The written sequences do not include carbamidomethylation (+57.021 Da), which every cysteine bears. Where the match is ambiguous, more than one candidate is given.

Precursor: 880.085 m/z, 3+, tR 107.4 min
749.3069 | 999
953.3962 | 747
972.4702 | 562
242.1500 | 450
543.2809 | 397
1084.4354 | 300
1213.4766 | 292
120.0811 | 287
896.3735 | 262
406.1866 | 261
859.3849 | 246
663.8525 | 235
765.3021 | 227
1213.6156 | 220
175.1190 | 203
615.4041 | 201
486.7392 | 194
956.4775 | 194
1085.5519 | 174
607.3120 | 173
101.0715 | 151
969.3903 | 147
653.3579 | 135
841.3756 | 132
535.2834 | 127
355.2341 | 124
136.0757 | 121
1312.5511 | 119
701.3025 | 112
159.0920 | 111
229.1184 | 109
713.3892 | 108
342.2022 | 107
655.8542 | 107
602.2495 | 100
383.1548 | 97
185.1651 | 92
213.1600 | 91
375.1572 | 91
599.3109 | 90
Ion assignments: y1 +R at 175.12, y3 +AC at 406.19, y6 +PMD at 749.31, y6 2+ at 375.16, y7 +F at 896.37, y8 +G at 953.40, y9 +M at 1084.44, y10 +E at 1213.48, y11 +V at 1312.55, b8 at 859.38, b9 +I at 972.47, b10 +I at 1085.55, b11 +Q at 1213.62, b8-H2O at 841.38, internal VI-CO at 185.17, internal VI at 213.16, internal LD at 229.12, internal IQ at 242.15, internal LVE at 342.20, internal IIQ at 355.23, Q immonium at 101.07, F immonium at 120.08
Putative IDs: {"SPMLDESVIIQLVEMGFPMDACR": 0.98}
Mods: only the fixed ones
Elemental formula: C113H184N28O36S4
Protein: Ubiquitin carboxyl-terminal hydrolase 5 (USP5, P45974)
Observed mass: 2637.233 Da

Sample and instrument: The specimen is from Homo sapiens. Conditions of this sample: material: bladder tissue; method: LC-MS/MS, Q Exactive HF. Fragmentation mode: HCD.